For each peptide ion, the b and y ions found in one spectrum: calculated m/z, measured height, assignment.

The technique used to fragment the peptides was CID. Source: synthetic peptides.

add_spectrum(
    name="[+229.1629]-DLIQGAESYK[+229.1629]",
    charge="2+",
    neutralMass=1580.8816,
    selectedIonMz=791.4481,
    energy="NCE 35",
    mass_to_charge=[345.197, 376.276, 458.281, 539.339, 562.811, 571.365, 626.371, 699.424, 755.414, 756.445, 826.451, 827.482, 883.472, 956.525, 1011.531, 1043.557, 1124.615, 1206.620, 1237.699],
    relInt=[5, 45, 83, 41, 2, 74, 65, 58, 24, 28, 23, 36, 100, 42, 56, 16, 40, 8, 29],
    label=["b1", "y1", "b2", "y2", "y8++", "b3", "y3", "b4", "y4", "b5", "y5", "b6", "y6", "b7", "y7", "b8", "y8", "b9", "y9"]
)

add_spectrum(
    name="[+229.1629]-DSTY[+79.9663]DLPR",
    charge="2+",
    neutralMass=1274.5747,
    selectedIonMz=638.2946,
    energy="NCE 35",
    mass_to_charge=[272.172, 345.197, 385.256, 432.229, 500.283, 533.277, 743.312, 776.307, 844.360, 891.333, 931.392, 1004.418, 1101.470],
    relInt=[19, 27, 95, 4, 1, 2, 1, 2, 4, 100, 23, 26, 5],
    label=["y2", "b1", "y3", "b2", "y4", "b3", "y5", "b4", "y6", "b5", "y7", "b6", "b7"]
)

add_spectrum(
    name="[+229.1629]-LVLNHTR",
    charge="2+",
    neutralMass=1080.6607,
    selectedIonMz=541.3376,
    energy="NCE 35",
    mass_to_charge=[175.119, 276.167, 343.254, 370.214, 403.758, 413.226, 442.323, 454.282, 527.268, 555.407, 640.353, 669.450, 739.421, 806.509, 907.556],
    relInt=[29, 11, 69, 1, 32, 19, 55, 49, 23, 33, 57, 94, 100, 35, 45],
    label=["y1", "y2", "b1", "y6++", "b5++", "y3", "b2", "b6++", "y4", "b3", "y5", "b4", "y6", "b5", "b6"]
)

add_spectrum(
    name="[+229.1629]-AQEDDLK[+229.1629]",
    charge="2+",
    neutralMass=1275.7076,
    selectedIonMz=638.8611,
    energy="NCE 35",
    mass_to_charge=[301.207, 376.276, 424.732, 429.266, 489.360, 558.308, 604.387, 673.335, 719.414, 788.362, 848.456, 901.446, 976.515],
    relInt=[10, 19, 2, 8, 100, 16, 37, 46, 14, 99, 8, 7, 11],
    label=["b1", "y1", "y5++", "b2", "y2", "b3", "y3", "b4", "y4", "b5", "y5", "b6", "y6"]
)

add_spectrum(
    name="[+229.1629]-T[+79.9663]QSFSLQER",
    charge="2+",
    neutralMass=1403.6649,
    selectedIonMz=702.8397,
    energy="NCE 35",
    mass_to_charge=[304.162, 390.206, 411.184, 432.220, 539.243, 545.304, 626.275, 632.336, 773.343, 779.405, 860.375, 866.437, 973.459, 994.495, 1101.518, 1230.561],
    relInt=[5, 2, 40, 12, 11, 15, 15, 50, 8, 32, 8, 36, 5, 100, 14, 19],
    label=["y2", "y6++", "b1", "y3", "b2", "y4", "b3", "y5", "b4", "y6", "b5", "y7", "b6", "y8", "b7", "b8"]
)

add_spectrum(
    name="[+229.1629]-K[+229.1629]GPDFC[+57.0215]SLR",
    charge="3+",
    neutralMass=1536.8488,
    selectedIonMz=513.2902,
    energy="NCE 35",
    mass_to_charge=[175.119, 294.218, 322.728, 428.768, 502.302, 535.266, 582.318, 625.834, 682.334, 894.414, 951.435],
    relInt=[5, 3, 3, 100, 4, 1, 6, 18, 51, 1, 3],
    label=["y1", "b1++", "b2++", "b4++", "b5++", "y4", "b6++", "b7++", "y5", "y7", "y8"]
)

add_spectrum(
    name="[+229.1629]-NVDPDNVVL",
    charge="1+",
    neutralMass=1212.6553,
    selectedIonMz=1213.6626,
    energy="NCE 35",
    mass_to_charge=[344.213, 443.282, 558.308, 559.309, 656.361, 770.388, 771.388, 884.431, 983.500, 1082.568],
    relInt=[2, 6, 100, 2, 2, 51, 2, 19, 60, 72],
    label=["b1", "b2", "b3", "y5", "y6", "b5", "y7", "b6", "b7", "b8"]
)

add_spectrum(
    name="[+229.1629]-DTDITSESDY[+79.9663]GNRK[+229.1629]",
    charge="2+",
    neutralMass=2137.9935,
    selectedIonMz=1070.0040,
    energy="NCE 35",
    mass_to_charge=[345.197, 376.276, 446.245, 532.377, 561.272, 646.420, 674.356, 682.806, 703.441, 733.330, 775.404, 789.872, 847.385, 862.436, 882.370, 897.909, 946.471, 991.478, 1061.498, 1078.510, 1148.530, 1193.537, 1277.573, 1364.604, 1436.567, 1465.652, 1578.736, 1693.763, 1763.732, 1794.811],
    relInt=[19, 19, 9, 10, 90, 5, 19, 7, 14, 2, 17, 25, 5, 5, 12, 94, 90, 86, 15, 2, 30, 100, 5, 12, 4, 12, 52, 5, 12, 17],
    label=["b1", "y1", "b2", "y2", "b3", "y3", "b4", "y9++", "y4", "y10++", "b5", "y11++", "y12++", "b6", "b13++", "y13++", "y5", "b7", "y6", "b8", "y7", "b9", "y8", "y9", "b10", "y10", "y11", "y12", "b13", "y13"]
)

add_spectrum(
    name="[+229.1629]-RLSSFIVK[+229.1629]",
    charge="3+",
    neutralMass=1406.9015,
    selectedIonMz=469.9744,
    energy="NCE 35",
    mass_to_charge=[193.639, 238.176, 250.181, 293.697, 294.718, 337.213, 376.276, 386.271, 410.748, 411.768, 455.284, 475.344, 499.355, 511.826, 516.824, 586.387, 588.428, 673.419, 735.497, 820.488, 822.529, 933.572, 1032.640],
    relInt=[5, 6, 2, 8, 2, 19, 100, 13, 68, 24, 21, 90, 2, 8, 41, 6, 43, 5, 11, 27, 6, 11, 6],
    label=["b1++", "y2++", "b2++", "b3++", "y3++", "b4++", "y1", "b1", "b5++", "y5++", "y6++", "y2", "b2", "y7++", "b7++", "b3", "y3", "b4", "y4", "b5", "y5", "b6", "b7"]
)

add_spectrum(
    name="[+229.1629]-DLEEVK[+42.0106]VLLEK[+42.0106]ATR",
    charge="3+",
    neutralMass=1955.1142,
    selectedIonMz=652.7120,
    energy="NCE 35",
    mass_to_charge=[276.167, 347.204, 380.222, 436.764, 486.298, 493.274, 517.309, 542.808, 571.351, 599.350, 646.352, 655.892, 716.366, 720.413, 759.436, 805.466, 806.469, 815.435, 840.985, 872.520, 891.509, 971.588, 985.540, 1084.609, 1197.693, 1310.777, 1439.819],
    relInt=[27, 11, 1, 2, 5, 34, 16, 68, 3, 50, 16, 2, 1, 18, 18, 44, 8, 5, 100, 12, 33, 4, 7, 7, 5, 3, 2],
    label=["y2", "y3", "y6++", "y7++", "y8++", "b6++", "y4", "b7++", "y9++", "b8++", "y5", "b9++", "b4", "b10++", "y6", "b11++", "y13++", "b5", "b12++", "y7", "b13++", "y8", "b6", "b7", "b8", "b9", "b10"]
)

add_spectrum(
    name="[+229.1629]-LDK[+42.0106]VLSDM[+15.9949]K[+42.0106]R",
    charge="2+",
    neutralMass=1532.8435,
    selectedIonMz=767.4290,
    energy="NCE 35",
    mass_to_charge=[343.254, 345.224, 458.281, 492.260, 521.803, 596.306, 607.287, 628.387, 680.373, 694.319, 727.455, 807.403, 840.539, 906.471, 927.571, 1042.598, 1076.577, 1189.634, 1191.604, 1359.739],
    relInt=[11, 2, 64, 43, 1, 1, 4, 18, 1, 14, 30, 15, 27, 9, 12, 100, 37, 5, 10, 7],
    label=["b1", "y2", "b2", "y3", "b7++", "y9++", "y4", "b3", "b9++", "y5", "b4", "y6", "b5", "y7", "b6", "b7", "y8", "b8", "y9", "b9"]
)

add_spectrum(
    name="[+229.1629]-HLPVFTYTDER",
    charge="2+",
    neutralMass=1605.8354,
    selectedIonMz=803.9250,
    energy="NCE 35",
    mass_to_charge=[304.162, 367.229, 480.313, 620.814, 652.348, 676.434, 683.299, 716.869, 784.347, 823.503, 924.550, 931.416, 1030.484, 1087.614, 1127.537, 1188.661, 1240.621, 1303.688, 1432.731],
    relInt=[28, 34, 42, 1, 2, 6, 2, 1, 5, 5, 2, 4, 2, 3, 100, 1, 24, 42, 6],
    label=["y2", "b1", "b2", "y10++", "b9++", "b4", "y5", "b10++", "y6", "b5", "b6", "y7", "y8", "b7", "y9", "b8", "y10", "b9", "b10"]
)

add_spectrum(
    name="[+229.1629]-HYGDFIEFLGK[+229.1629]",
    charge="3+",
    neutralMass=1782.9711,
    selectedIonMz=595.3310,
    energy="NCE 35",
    mass_to_charge=[347.228, 376.276, 411.750, 425.208, 433.297, 468.292, 481.750, 546.381, 619.806, 676.348, 693.450, 704.859, 822.492, 849.409, 962.493, 1091.536],
    relInt=[2, 9, 2, 4, 82, 5, 7, 62, 100, 90, 8, 18, 4, 2, 3, 2],
    label=["y4++", "y1", "y5++", "b5++", "y2", "y6++", "b6++", "y3", "b8++", "b9++", "y4", "b10++", "y5", "b5", "b6", "b7"]
)

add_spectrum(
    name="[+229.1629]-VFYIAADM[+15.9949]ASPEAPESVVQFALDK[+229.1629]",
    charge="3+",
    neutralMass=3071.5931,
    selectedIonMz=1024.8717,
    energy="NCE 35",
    mass_to_charge=[329.239, 376.276, 475.779, 476.307, 491.303, 525.313, 604.387, 618.363, 639.370, 675.424, 682.885, 731.411, 752.454, 766.930, 822.492, 823.492, 831.451, 879.977, 894.529, 923.493, 950.551, 959.012, 1009.556, 1032.530, 1049.619, 1090.043, 1125.562, 1148.688, 1156.591, 1161.080, 1217.622, 1227.628, 1235.720, 1299.154, 1314.660, 1364.762, 1372.688, 1411.713, 1461.815, 1532.852, 1540.755, 1611.793, 1758.948, 1845.980],
    relInt=[1, 20, 2, 4, 18, 2, 21, 13, 7, 25, 3, 44, 17, 16, 31, 25, 3, 100, 25, 21, 65, 6, 9, 2, 29, 4, 3, 6, 10, 3, 4, 27, 28, 4, 87, 2, 1, 1, 38, 4, 10, 24, 6, 1],
    label=["b1", "y1", "y6++", "b2", "y2", "y7++", "y3", "y9++", "b3", "y4", "y10++", "y11++", "b4", "y12++", "y5", "b5", "y13++", "y14++", "b6", "y15++", "y6", "y16++", "b7", "y17++", "y7", "y18++", "y19++", "y8", "b8", "y20++", "y21++", "b9", "y9", "y22++", "b10", "y10", "y23++", "b11", "y11", "y12", "b12", "b13", "y14", "y15"]
)